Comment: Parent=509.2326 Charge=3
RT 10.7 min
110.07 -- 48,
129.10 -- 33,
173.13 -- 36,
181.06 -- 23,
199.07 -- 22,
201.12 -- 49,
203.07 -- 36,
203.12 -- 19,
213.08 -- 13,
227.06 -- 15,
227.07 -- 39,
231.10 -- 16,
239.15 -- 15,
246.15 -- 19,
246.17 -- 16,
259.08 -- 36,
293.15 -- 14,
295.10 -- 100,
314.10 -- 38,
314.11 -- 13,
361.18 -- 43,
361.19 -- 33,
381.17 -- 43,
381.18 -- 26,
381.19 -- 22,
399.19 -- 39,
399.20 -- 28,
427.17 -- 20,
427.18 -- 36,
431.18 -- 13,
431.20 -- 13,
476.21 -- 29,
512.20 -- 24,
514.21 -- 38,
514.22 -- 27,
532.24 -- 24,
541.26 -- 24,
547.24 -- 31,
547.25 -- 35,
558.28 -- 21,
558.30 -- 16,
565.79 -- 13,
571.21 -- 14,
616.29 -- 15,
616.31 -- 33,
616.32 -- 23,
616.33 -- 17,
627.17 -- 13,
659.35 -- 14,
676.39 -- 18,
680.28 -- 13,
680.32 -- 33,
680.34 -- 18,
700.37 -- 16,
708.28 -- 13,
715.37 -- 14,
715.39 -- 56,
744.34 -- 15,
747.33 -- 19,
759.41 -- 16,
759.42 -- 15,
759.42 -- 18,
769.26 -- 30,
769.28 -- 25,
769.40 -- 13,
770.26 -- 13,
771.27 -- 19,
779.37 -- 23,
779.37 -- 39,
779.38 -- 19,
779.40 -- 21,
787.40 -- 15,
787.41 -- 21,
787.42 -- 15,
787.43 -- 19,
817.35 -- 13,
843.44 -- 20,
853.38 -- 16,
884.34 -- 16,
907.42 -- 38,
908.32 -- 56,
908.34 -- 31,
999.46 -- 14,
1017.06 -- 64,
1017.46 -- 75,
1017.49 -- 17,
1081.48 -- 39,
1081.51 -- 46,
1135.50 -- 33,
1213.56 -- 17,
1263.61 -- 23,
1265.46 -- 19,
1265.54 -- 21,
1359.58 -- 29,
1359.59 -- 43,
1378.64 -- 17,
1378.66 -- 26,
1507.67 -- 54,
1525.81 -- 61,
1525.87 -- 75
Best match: EDSLSSQVRTQM[Oxidation]E
ID confidence: 99%
Modified residues: oxidation on M12 | Explained intensity: 24% | Backbone bonds with an ion: 7 of 12 | Measured neutral mass: 1524.676 Da | Stretches of unproven order: E1-L4, R9-Q11
Matched peaks: [(295.10, "y2"), (779.37, "y6"), (1081.48, "y9"), (907.42, "y7"), (314.10, "b3-H2O"), (514.21, "b5-H2O"), (427.18, "b4-H2O"), (680.32, "y5"), (616.31, "y5-CH4SO"), (381.18, "y6-H2O^2"), (541.26, "y9^2"), (532.24, "b5"), (1263.61, "y11-H2O"), (843.44, "y7-CH4SO"), (747.33, "b7"), (1378.64, "b12"), (1213.56, "b11-H2O"), (1017.49, "y9-CH4SO"), (231.10, "y2-CH4SO"), (616.29, "b11^2"), (227.06, "b2-H2O"), (715.37, "y6-CH4SO")]

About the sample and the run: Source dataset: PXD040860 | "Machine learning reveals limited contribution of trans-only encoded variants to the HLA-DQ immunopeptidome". Taxonomy: Homo sapiens. Experimental condition: run type: fraction series; strain: IHW09013; material: HLA-homozygous B lymphoblastoid cells; medium: RPMI with 15% fetal bovine serum and sodium pyruvate; extract: HLA-DQ-bound peptides (SPVL3 antibody affinity eluate); fraction: RP-HPLC fraction 18. No protease step here; the peptides were measured undigested. Measurements were performed with TripleTOF 5600 as the instrument.